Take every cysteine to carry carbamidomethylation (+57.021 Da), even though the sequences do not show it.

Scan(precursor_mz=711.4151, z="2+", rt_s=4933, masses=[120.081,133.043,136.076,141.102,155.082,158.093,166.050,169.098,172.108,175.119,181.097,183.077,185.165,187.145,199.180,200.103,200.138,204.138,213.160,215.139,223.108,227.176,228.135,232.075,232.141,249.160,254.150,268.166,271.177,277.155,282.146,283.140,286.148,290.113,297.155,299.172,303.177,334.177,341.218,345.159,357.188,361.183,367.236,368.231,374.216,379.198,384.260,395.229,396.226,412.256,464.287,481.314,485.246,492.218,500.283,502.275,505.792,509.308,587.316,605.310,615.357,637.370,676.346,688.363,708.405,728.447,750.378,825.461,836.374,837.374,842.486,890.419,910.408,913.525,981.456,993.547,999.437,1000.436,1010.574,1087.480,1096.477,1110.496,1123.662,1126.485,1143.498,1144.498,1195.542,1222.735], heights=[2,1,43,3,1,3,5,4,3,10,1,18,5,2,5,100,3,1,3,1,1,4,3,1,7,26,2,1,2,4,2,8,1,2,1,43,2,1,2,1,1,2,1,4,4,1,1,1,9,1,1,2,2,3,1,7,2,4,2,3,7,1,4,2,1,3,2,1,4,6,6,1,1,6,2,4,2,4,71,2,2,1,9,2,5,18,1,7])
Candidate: AQVLPANLIQAQR, probability 0.99
Modifications: none
Formula: C62H108N20O18
Monoisotopic mass: 1420.8150 Da
Precursor mass error: +0.4 ppm
Share of listed intensity explained: 67%
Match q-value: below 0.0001
From protein: 6-phosphogluconate dehydrogenase, decarboxylating (gnd, B4ESZ4)
Protein positions: 433-445
Order not shown by the fragments: A1-Q2
Ion assignments:
141.102: internal PA-28
158.093: y1-17
169.098: internal PA
172.108: a2
175.119: y1
183.077: b2-17
185.165: internal VL-28
199.180: internal LI-28
200.103: b2
200.138: internal QV-28
213.160: internal VL
227.176: internal LI
228.135: internal QV
271.177: a3
282.146: b3-17
283.140: internal PAN
286.148: y2-17
299.172: b3
303.177: y2
341.218: internal QVL
357.188: y3-17
374.216: y3
384.260: a4
395.229: b4-17
396.226: internal LPAN
412.256: b4
481.314: a5
485.246: y4-17
502.275: y4
505.792: y9^2+
509.308: b5
615.357: y5
637.370: internal PANLIQ
728.447: y6
825.461: y7-17
842.486: y7
913.525: y8
993.547: y9-17
1010.574: y9
1123.662: y10
1222.735: y11
Likely interfering peptide: YIGSYCALMEGR (2+), giving y2 232.141, b2 277.155, b3 334.177, y3 361.183, y5 605.310, y6 676.346, y7 836.374, y8 999.437, y10 1143.498

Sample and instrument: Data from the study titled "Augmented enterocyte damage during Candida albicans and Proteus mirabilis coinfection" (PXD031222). Organisms in this study: Candida albicans and Proteus mirabilis HI4320. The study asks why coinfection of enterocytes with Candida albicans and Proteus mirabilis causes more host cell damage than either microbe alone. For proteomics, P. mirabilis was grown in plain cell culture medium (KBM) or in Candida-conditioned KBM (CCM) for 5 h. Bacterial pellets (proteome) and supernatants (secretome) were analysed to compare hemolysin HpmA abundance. The proteins were cleaved with trypsin. Which instrument? Q Exactive HF.